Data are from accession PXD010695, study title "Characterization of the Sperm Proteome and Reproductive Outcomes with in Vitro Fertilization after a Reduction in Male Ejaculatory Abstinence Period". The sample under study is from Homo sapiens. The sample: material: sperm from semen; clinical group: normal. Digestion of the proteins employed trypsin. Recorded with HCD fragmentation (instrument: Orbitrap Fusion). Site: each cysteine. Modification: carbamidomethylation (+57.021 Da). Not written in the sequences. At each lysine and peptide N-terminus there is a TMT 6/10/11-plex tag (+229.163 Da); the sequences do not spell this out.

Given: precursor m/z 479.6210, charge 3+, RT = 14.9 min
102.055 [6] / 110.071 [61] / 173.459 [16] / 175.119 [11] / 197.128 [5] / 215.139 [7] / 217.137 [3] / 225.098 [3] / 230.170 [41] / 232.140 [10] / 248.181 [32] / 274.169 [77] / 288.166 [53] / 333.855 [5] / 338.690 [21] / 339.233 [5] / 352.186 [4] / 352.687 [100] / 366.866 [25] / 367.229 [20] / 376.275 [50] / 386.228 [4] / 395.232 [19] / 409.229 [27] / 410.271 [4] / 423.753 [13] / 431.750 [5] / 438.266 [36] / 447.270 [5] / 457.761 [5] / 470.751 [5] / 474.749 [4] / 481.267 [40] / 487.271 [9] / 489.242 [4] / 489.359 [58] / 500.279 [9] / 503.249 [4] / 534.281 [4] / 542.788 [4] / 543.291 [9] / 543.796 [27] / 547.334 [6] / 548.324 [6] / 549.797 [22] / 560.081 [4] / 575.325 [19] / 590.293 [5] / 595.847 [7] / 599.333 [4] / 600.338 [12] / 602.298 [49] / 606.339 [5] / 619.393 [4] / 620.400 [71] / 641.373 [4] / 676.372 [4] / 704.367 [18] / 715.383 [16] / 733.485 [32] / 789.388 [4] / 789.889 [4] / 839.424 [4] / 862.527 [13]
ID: HAHEIMLK
Estimated confidence: 0.50
Other possibilities: HAHELMLK [0.50]
Leucine and isoleucine cannot be told apart here.
What each peak is for the first candidate: 376.275 y1; 489.359 y2; 620.400 y3; 733.485 y4; 862.527 y5; 367.229 b1; 438.266 b2; 575.325 b3; 288.166 b3^2; 704.367 b4; 352.687 b4^2; 409.229 b5^2; 474.749 b6^2; 339.233 a1; 410.271 a2; 547.334 a3; 676.372 a4; 102.055 imm(E); 110.071 imm(H); 230.170 cleaved tag